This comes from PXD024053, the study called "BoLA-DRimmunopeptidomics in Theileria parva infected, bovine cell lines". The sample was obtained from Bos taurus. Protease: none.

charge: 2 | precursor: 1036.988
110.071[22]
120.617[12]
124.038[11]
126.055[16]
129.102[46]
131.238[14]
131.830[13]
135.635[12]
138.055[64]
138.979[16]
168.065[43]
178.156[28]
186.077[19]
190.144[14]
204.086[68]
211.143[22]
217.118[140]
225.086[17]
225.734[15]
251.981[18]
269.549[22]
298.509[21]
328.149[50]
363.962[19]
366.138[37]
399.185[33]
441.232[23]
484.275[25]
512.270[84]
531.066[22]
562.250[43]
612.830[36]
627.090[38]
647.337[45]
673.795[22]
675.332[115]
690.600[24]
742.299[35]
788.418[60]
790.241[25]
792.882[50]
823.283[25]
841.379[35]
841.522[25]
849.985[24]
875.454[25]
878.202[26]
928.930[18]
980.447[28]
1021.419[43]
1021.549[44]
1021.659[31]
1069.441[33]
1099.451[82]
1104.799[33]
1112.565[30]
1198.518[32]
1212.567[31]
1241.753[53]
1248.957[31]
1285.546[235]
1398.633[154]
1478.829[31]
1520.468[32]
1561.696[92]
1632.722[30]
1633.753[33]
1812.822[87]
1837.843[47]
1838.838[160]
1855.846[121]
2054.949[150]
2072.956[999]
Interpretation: LPTEAYISVEEVHDDGTPT 0.99
PTMs: none; Formula: C90H137N21O35; Theoretical neutral mass: 2071.9586 Da; Explained intensity: 60%; Bonds covered: 10 of 18; Source protein: 26S proteasome non-ATPase regulatory subunit 7 (PSMD7, Q3ZBD0); Position in protein: 133-151; Order not shown by the fragments: T3-E4, E10-V12, H13-T17, P18-T19
Annotated peaks: 110.071 = imm H; 211.143 = b2; 217.118 = y2; 328.149 = int. PTE; 399.185 = int. PTEA; 441.232 = b4; 484.275 = a5; 512.270 = b5; 562.250 = int. PTEAY; 647.337 = a6; 675.332 = b6; 742.299 = y7; 788.418 = b7; 875.454 = b8; 928.930 = b17++; 980.447 = y18++; 1099.451 = y10; 1198.518 = y11; 1285.546 = y12; 1398.633 = y13; 1561.696 = y14; 1632.722 = y15; 1838.838 = b17-H2O; 2072.956 = prec